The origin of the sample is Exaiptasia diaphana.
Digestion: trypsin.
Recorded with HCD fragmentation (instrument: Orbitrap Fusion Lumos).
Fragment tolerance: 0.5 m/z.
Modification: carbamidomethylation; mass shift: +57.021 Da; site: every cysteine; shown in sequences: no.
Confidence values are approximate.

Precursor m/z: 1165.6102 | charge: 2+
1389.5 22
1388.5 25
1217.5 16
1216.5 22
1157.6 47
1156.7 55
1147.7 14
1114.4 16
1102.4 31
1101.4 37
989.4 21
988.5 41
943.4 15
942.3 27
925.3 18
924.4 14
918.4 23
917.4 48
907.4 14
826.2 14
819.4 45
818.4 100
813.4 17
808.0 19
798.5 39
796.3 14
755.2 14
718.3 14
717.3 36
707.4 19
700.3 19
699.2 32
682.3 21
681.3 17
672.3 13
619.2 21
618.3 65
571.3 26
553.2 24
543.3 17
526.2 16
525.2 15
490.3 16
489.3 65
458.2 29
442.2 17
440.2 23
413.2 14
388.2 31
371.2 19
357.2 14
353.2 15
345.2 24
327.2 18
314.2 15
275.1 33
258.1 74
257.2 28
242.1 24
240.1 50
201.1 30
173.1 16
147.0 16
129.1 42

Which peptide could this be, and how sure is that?
EKSLLQNEGDDLAVTVETLQK (near certain)

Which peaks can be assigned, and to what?
147.0: y(1), 275.1: y(2), 388.2: y(3), 489.3: y(4), 618.3: y(5), 717.3: y(6), 818.4: y(7), 917.4: y(8), 988.5: y(9), 1101.4: y(10), 1216.5: y(11), 1388.5: y(13), 258.1: b(2), 345.2: b(3), 458.2: b(4), 571.3: b(5), 699.2: b(6), 813.4: b(7), 942.3: b(8), 1114.4: b(10), 707.4: b(13)++, 129.1: y(1)-H2O, 257.2: y(2)-H2O, 371.2: y(3)-NH3, 240.1: b(2)-H2O, 327.2: b(3)-H2O, 440.2: b(4)-H2O, 553.2: b(5)-H2O, 681.3: b(6)-H2O, 682.3: b(6)-NH3, 796.3: b(7)-NH3, 924.4: b(8)-H2O, 925.3: b(8)-NH3, 543.3: a(5), 1156.7: prec-H2O++, 490.3: y(4) iso1, 619.2: y(5) iso1, 700.3: b(6) iso1, 718.3: y(6) iso1, 819.4: y(7) iso1, 918.4: y(8) iso1, 943.4: b(8) iso1, 989.4: y(9) iso1, 1102.4: y(10) iso1, 1217.5: y(11) iso1, 1389.5: y(13) iso1

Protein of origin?
Myosin heavy chain (A0A913XA98), residues 1206 to 1226; number of other genes with the same peptide: 1.

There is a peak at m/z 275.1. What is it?
m/z 275.1 represents y(2), namely the last 2 residues (QK), charge 1+.

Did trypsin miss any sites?
1 skipped, after K2.